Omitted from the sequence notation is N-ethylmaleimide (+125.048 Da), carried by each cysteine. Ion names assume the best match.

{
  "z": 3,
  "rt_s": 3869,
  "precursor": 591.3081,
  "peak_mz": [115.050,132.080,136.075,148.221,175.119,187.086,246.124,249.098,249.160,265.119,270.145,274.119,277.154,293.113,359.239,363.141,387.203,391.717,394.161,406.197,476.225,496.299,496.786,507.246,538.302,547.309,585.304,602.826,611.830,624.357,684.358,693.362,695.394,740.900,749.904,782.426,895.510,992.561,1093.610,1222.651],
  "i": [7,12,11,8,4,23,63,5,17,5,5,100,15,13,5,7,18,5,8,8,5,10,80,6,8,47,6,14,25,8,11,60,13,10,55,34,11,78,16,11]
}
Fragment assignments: y1 +R 175.119; y3 +AL 359.239; y4 +H 496.299; y5 +Q 624.357; y6 +A 695.394; y7 +S 782.426; y7++ 391.717; y8 +L 895.510; y9 +P 992.561; y9++ 496.786; y10 +T 1093.610; y10++ 547.309; y11 +E 1222.651; y11++ 611.830; y12++ +Y 693.362; y13++ +L 749.904; b2 +SW 274.119; b3 +L 387.203; y10-H2O++ 538.302; y11-H2O++ 602.826; y12-H2O++ 684.358; y13-H2O++ 740.900; a2 246.124; precursor-H2O+++ 585.304; LY-CO internal 249.160; YE-CO internal 265.119; LY internal 277.154; YE internal 293.113; YET internal 394.161; LYE internal 406.197; LYET internal 507.246; imm(Y) 136.075
Match: SWLYETPLSAQHALR
Confidence: 0.99
Theoretical neutral mass: 1770.9053 Da; Explained intensity: 91%; Bond coverage: 12 of 14; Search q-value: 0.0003; Neutral mass: 1770.902 Da; Stretches of unproven order: S1-W2, A13-L14

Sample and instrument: Species listed for the study: Yarrowia lipolytica and Rhodotorula toruloides. The sample: strain: IFO0880; material: cells; method: label-free data-dependent acquisition, Orbitrap Fusion Lumos. The protein sample was treated with trypsin for digestion. Peptide fragmentation: HCD.